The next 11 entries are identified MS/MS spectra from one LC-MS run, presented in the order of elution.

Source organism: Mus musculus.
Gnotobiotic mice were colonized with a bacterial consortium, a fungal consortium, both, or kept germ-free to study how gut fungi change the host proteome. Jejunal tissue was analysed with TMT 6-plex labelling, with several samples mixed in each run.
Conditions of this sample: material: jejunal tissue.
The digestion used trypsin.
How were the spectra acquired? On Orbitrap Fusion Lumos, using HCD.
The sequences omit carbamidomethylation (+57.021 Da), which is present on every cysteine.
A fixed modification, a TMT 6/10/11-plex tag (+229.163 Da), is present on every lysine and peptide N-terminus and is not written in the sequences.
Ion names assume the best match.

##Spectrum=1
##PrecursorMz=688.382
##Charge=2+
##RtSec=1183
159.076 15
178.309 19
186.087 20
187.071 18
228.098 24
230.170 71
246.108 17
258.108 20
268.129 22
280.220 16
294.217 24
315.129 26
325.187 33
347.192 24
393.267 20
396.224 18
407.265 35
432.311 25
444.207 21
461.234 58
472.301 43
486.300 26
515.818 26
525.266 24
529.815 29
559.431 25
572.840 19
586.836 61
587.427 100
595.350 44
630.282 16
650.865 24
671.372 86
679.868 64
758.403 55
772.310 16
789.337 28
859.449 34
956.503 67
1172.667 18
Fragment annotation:
m/z 789.337: y8
m/z 587.427: b1
m/z 486.300: b5++
m/z 529.815: b6++
m/z 1172.667: b7
m/z 586.836: b7++
m/z 650.865: b8++
m/z 186.087: y2-H2O
m/z 187.071: y2-NH3
m/z 772.310: y8-NH3
m/z 559.431: a1
m/z 679.868: parent-NH3++
m/z 228.098: int GTS-H2O
m/z 246.108: int GTS
m/z 230.170: tag ion
Candidate: KPEGTSNQG (confidence 99%)
PTMs: only the fixed ones
Formula: C52[13C]8H100N14[15N]2O20
Explained intensity: 41%
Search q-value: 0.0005
Protein: Ribosome-binding protein 1 (Rrbp1, Q99PL5)
Organism: Mus musculus

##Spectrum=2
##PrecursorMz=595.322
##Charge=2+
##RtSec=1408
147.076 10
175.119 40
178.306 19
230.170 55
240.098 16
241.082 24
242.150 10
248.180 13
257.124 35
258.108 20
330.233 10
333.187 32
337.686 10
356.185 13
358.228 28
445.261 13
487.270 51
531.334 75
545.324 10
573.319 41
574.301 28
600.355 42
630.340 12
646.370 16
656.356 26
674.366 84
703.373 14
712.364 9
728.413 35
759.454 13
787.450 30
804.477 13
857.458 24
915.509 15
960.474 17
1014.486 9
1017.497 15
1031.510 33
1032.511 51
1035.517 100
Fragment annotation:
m/z 175.119: y1
m/z 333.187: y3
m/z 703.373: y6
m/z 358.228: b2
m/z 487.270: b3
m/z 600.355: b4
m/z 728.413: b5
m/z 857.458: b6
m/z 330.233: a2
m/z 230.170: tag ion
Candidate: GAELQESAR (confidence 99%)
PTMs: only the fixed ones
Formula: C46[13C]4H85N14[15N]O18
Explained intensity: 30%
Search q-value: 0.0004
Protein: Apolipoprotein A-I (Apoa1, Q00623)
Organism: Mus musculus

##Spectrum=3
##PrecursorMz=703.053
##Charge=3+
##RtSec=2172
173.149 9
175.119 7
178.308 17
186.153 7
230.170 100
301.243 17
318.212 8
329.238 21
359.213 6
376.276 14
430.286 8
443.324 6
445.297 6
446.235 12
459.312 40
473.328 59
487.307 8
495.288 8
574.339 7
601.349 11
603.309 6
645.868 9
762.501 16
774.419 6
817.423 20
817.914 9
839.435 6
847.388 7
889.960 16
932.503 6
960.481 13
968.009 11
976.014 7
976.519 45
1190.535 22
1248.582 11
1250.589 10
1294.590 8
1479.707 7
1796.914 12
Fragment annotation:
m/z 376.276: y1
m/z 473.328: y2
m/z 459.312: y4++
m/z 645.868: y7++
m/z 839.435: y11++
m/z 889.960: y12++
m/z 329.238: b1
m/z 430.286: b2
m/z 487.307: b3
m/z 574.339: b4
m/z 817.423: b6
m/z 1190.535: b9
m/z 817.914: b11++
m/z 301.243: a1
m/z 445.297: int SK
m/z 230.170: tag ion
Candidate: VTGSQDEEDSKPK (confidence 99%)
PTMs: only the fixed ones
Formula: C81[13C]12H154N19[15N]3O32
Explained intensity: 59%
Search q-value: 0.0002
Protein: Calnexin (Canx, P35564)
Organism: Mus musculus

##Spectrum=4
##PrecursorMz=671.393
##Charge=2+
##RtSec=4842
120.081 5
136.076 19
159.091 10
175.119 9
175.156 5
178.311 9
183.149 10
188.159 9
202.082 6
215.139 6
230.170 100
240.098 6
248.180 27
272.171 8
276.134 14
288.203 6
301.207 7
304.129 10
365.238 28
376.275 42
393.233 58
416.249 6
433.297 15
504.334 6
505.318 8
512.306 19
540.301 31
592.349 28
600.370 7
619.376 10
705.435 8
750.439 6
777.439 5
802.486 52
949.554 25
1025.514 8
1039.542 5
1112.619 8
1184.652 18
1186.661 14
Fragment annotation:
m/z 376.275: y1
m/z 505.318: y2
m/z 592.349: y3
m/z 705.435: y4
m/z 802.486: y5
m/z 949.554: y6
m/z 393.233: b1
m/z 540.301: b2
m/z 750.439: b4
m/z 365.238: a1
m/z 512.306: a2
m/z 120.081: F immonium
m/z 136.076: Y immonium
m/z 230.170: tag ion
Candidate: YFPISEK (confidence 99%)
PTMs: only the fixed ones
Formula: C59[13C]8H102N10[15N]2O16
Explained intensity: 64%
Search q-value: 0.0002
Protein: CMP-N-acetylneuraminate-beta-galactosamide-alpha-2,3-sialyltransferase 4 (St3gal4, Q91Y74)
Organism: Mus musculus

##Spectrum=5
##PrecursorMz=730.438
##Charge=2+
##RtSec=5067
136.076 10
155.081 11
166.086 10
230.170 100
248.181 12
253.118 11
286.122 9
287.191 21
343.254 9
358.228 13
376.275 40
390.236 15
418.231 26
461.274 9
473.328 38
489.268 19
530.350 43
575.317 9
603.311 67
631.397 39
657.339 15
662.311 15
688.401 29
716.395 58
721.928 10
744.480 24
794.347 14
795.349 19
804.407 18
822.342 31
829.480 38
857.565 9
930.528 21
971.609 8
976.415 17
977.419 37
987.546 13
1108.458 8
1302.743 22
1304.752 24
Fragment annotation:
m/z 376.275: y1
m/z 473.328: y2
m/z 530.350: y3
m/z 631.397: y4
m/z 744.480: y5
m/z 857.565: y6
m/z 971.609: y7
m/z 287.191: b1
m/z 418.231: b2
m/z 489.268: b3
m/z 603.311: b4
m/z 716.395: b5
m/z 829.480: b6
m/z 930.528: b7
m/z 987.546: b8
m/z 390.236: a2
m/z 461.274: a3
m/z 575.317: a4
m/z 688.401: a5
m/z 721.928: parent-NH3++
m/z 155.081: int GP
m/z 230.170: tag ion
Candidate: GMANLLTGPK (confidence 99%)
PTMs: only the fixed ones
Formula: C59[13C]8H116N14[15N]2O17S
Explained intensity: 69%
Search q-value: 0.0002
Protein: Synaptic vesicle membrane protein VAT-1 homolog (Vat1, Q62465)
Organism: Mus musculus

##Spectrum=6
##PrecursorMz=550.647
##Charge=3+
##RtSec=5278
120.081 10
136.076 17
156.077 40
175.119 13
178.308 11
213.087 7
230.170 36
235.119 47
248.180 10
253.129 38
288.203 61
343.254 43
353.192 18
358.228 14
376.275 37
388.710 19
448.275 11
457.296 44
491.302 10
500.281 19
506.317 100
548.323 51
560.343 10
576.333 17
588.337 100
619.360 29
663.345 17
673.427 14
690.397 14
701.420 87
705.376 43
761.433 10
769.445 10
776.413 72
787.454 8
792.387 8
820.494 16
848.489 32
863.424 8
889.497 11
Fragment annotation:
m/z 376.275: y1
m/z 491.302: y2
m/z 548.323: y3
m/z 619.360: y4
m/z 690.397: y5
m/z 761.433: y6
m/z 448.275: b2
m/z 576.333: b3
m/z 705.376: b4
m/z 776.413: b5
m/z 889.497: b6
m/z 120.081: F immonium
m/z 230.170: tag ion
Candidate: AFQEALAAAGDK (confidence 99%)
PTMs: only the fixed ones
Formula: C68[13C]8H122N16[15N]2O22
Explained intensity: 30%
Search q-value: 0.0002
Protein: Thioredoxin (Txn, P10639)
Organism: Mus musculus

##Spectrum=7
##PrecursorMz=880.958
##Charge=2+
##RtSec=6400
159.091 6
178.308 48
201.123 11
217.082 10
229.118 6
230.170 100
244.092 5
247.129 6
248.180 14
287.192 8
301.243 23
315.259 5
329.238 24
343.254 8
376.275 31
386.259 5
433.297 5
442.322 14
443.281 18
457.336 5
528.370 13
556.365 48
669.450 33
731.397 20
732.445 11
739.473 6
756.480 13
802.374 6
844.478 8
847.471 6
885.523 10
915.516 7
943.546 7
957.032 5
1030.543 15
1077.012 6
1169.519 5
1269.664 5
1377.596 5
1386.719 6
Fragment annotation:
m/z 247.129: y2
m/z 287.192: b1
m/z 386.259: b2
m/z 443.281: b3
m/z 556.365: b4
m/z 669.450: b5
m/z 756.480: b6
m/z 885.523: b7
m/z 229.118: y2-H2O
m/z 528.370: a4
m/z 230.170: tag ion
Candidate: GVGIISEGNETVEDI (confidence 99%)
PTMs: only the fixed ones
Formula: C72[13C]4H126N17[15N]O29
Explained intensity: 44%
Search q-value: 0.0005

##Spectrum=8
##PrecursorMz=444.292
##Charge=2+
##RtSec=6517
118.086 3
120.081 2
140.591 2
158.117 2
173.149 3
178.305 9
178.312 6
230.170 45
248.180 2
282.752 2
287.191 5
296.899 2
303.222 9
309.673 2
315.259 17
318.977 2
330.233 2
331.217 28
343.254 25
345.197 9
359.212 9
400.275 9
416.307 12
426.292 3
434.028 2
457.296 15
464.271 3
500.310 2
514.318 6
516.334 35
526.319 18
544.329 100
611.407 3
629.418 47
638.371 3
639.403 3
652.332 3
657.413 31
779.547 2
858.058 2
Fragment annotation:
m/z 118.086: y1
m/z 343.254: b1
m/z 400.275: b2
m/z 457.296: b3
m/z 544.329: b4
m/z 657.413: b5
m/z 526.319: b4-H2O
m/z 639.403: b5-H2O
m/z 315.259: a1
m/z 516.334: a4
m/z 629.418: a5
m/z 230.170: tag ion
Candidate: LGGSLIV (confidence 99%)
PTMs: only the fixed ones
Formula: C38[13C]4H75N8[15N]O11
Explained intensity: 72%
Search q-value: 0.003

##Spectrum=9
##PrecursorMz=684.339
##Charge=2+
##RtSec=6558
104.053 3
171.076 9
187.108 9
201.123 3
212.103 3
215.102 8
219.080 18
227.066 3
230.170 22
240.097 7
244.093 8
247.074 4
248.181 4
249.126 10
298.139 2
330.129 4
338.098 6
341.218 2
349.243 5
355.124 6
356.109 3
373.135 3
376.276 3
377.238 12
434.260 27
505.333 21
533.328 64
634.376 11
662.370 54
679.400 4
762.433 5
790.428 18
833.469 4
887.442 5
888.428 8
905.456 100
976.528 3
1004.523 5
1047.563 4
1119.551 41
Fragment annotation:
m/z 249.126: y2
m/z 377.238: b1
m/z 434.260: b2
m/z 533.328: b3
m/z 662.370: b4
m/z 790.428: b5
m/z 905.456: b6
m/z 1004.523: b7
m/z 1119.551: b8
m/z 887.442: b6-H2O
m/z 888.428: b6-NH3
m/z 349.243: a1
m/z 505.333: a3
m/z 634.376: a4
m/z 762.433: a5
m/z 976.528: a7
m/z 187.108: int DV-CO
m/z 215.102: int DV
m/z 219.080: int DM-CO
m/z 244.093: int QD
m/z 247.074: int DM
m/z 330.129: int DVD
m/z 355.124: int EQD-H2O
m/z 373.135: int EQD
m/z 104.053: M immonium
m/z 230.170: tag ion
Candidate: FGVEQDVDMV (confidence 99%)
PTMs: only the fixed ones
Formula: C57[13C]4H95N12[15N]O20S
Explained intensity: 89%
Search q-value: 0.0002
Protein: Pyruvate kinase PKM (Pkm, P52480)
Organism: Mus musculus

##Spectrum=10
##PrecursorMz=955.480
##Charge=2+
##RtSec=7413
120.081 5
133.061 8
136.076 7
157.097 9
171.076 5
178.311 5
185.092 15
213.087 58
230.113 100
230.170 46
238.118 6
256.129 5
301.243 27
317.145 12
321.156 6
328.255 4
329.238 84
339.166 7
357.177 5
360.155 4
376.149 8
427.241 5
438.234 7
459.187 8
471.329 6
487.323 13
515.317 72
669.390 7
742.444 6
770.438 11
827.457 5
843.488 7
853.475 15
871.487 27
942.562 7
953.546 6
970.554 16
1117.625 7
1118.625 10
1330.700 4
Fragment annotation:
m/z 133.061: y1
m/z 230.113: y2
m/z 317.145: y3
m/z 329.238: b1
m/z 515.317: b2
m/z 669.390: b4
m/z 770.438: b5
m/z 871.487: b6
m/z 970.554: b7
m/z 1117.625: b8
m/z 213.087: y2-NH3
m/z 853.475: b6-H2O
m/z 301.243: a1
m/z 487.323: a2
m/z 742.444: a5
m/z 843.488: a6
m/z 942.562: a7
m/z 157.097: int SP-CO
m/z 185.092: int SP
m/z 238.118: int PGT-H2O
m/z 256.129: int PGT
m/z 357.177: int PGTT
m/z 360.155: int FPD
m/z 376.149: int PDY
m/z 120.081: F immonium
m/z 136.076: Y immonium
m/z 230.170: tag ion
Candidate: VWPGTTVFPDYTSPN (confidence 99%)
PTMs: only the fixed ones
Formula: C87[13C]4H129N18[15N]O26
Explained intensity: 88%
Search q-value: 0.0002
Protein: Sucrase-isomaltase, intestinal (Mgam, A0A571BF69)
Organism: Mus musculus

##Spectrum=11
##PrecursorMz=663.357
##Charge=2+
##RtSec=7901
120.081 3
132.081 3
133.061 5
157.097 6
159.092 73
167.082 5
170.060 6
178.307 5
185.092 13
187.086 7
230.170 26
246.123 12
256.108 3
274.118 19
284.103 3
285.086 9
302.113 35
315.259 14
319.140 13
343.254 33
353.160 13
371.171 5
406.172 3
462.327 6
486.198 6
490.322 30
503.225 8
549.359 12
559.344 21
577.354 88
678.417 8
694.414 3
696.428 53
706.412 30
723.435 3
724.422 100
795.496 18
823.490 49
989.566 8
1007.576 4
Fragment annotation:
m/z 133.061: y1
m/z 319.140: y2
m/z 406.172: y3
m/z 503.225: y4
m/z 343.254: b1
m/z 490.322: b2
m/z 577.354: b3
m/z 724.422: b4
m/z 823.490: b5
m/z 1007.576: b7
m/z 302.113: y2-NH3
m/z 486.198: y4-NH3
m/z 559.344: b3-H2O
m/z 706.412: b4-H2O
m/z 989.566: b7-H2O
m/z 315.259: a1
m/z 462.327: a2
m/z 549.359: a3
m/z 696.428: a4
m/z 795.496: a5
m/z 157.097: int PS-CO
m/z 167.082: int PS-H2O
m/z 185.092: int PS
m/z 246.123: int SW-CO
m/z 256.108: int SW-H2O
m/z 274.118: int SW
m/z 353.160: int PSW-H2O
m/z 371.171: int PSW
m/z 120.081: F immonium
m/z 159.092: W immonium
m/z 230.170: tag ion
Candidate: LFSFVPSWN (confidence 99%)
PTMs: only the fixed ones
Formula: C63[13C]4H93N12[15N]O15
Explained intensity: 94%
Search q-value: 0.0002
Protein: Apoptosis-associated speck-like protein containing a CARD (Pycard, Q9EPB4)
Organism: Mus musculus